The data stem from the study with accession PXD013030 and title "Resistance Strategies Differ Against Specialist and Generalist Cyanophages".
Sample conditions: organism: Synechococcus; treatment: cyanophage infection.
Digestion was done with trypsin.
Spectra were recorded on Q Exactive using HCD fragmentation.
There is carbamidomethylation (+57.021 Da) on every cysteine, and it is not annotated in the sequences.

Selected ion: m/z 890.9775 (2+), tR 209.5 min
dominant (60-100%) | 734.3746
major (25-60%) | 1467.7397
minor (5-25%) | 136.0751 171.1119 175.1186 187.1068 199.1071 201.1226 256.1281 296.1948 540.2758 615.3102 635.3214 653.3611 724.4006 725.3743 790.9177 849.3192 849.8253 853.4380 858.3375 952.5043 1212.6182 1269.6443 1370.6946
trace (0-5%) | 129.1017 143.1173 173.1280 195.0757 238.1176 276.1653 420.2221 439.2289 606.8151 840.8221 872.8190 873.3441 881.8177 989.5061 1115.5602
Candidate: LSLPTGPYVEALTYTR
Posterior probability: 99%
Not ruled out: n/a
PTMs: none; Theoretical neutral mass: 1779.9407 Da; Precursor mass error: -0.1 ppm; Share of listed intensity explained: 85%; Bonds covered: 14 of 15; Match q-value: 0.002; Observed mass: 1779.940 Da; Peptide ends: one end was not made by the enzyme
Identified fragments:
* 136.0751 = immonium Y
* 171.1119 = internal PT-CO
* 173.1280 = a2
* 175.1186 = y1
* 199.1071 = internal PT
* 201.1226 = b2
* 238.1176 = internal PTG-H2O
* 256.1281 = internal PTG
* 276.1653 = y2
* 296.1948 = b3-H2O
* 439.2289 = y3
* 540.2758 = y4
* 606.8151 = y10^2
* 615.3102 = internal PTGPYV
* 635.3214 = y11^2
* 653.3611 = y5
* 724.4006 = y6
* 725.3743 = y13-H2O^2
* 734.3746 = y13^2
* 790.9177 = y14^2
* 853.4380 = y7
* 952.5043 = y8
* 1115.5602 = y9
* 1212.6182 = y10
* 1269.6443 = y11
* 1370.6946 = y12
* 1467.7397 = y13